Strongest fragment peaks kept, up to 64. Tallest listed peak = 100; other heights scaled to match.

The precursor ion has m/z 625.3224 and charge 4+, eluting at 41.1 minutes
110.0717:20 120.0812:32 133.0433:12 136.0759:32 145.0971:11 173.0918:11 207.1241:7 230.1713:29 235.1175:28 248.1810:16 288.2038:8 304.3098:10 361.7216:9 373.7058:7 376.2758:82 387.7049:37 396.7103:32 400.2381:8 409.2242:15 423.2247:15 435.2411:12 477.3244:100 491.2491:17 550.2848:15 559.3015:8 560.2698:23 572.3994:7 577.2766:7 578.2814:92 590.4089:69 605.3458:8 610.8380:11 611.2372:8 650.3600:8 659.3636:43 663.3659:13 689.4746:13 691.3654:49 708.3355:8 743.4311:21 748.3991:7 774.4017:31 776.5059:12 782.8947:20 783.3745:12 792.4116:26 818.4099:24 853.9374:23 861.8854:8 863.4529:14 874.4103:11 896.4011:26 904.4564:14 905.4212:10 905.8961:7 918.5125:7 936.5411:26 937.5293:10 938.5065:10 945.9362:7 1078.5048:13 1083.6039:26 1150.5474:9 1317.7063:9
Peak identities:
376.2758 y(1)
477.3244 y(2)
590.4089 y(3)
689.4746 y(4)
776.5059 y(5)
936.5411 y(6)
1083.6039 y(7)
610.8380 y(8)++
659.3636 y(9)++
782.8947 y(11)++
818.4099 y(12)++
853.9374 y(13)++
904.4564 y(14)++
491.2491 b(2)
578.2814 b(3)
691.3654 b(4)
792.4116 b(5)
863.4529 b(6)
708.3355 b(11)++
861.8854 b(13)++
572.3994 y(3)-H2O
650.3600 y(9)-H2O++
560.2698 b(3)-H2O
774.4017 b(5)-H2O
896.4011 b(14)-H2O++
945.9362 b(15)-H2O++
550.2848 a(3)
663.3659 a(4)
145.0971 internal-TA-CO
173.0918 internal-TA
207.1241 internal-PH-CO
235.1175 internal-PH
110.0717 imm H
120.0812 imm F
133.0433 imm C(cam)
230.1713 tag ion
Top hit: (+229.16)-TC(+57.02)SLTAASC(+57.02)PHFC(+57.02)SVLTK(+229.16)
Probability correct: 99%
Calculated mass: 2497.2533 Da; Precursor error: +2.9 ppm; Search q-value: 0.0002; Protein's organism: Rattus norvegicus

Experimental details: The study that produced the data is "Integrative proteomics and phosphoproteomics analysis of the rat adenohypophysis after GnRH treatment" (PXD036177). Species sampled: Rattus norvegicus. Recorded for this sample: material: adenohypophysis; multiplexed conditions: negative control and GnRH (gonadorelin) treated. The enzyme used for digestion was trypsin. Instrument: Q Exactive HF, HCD.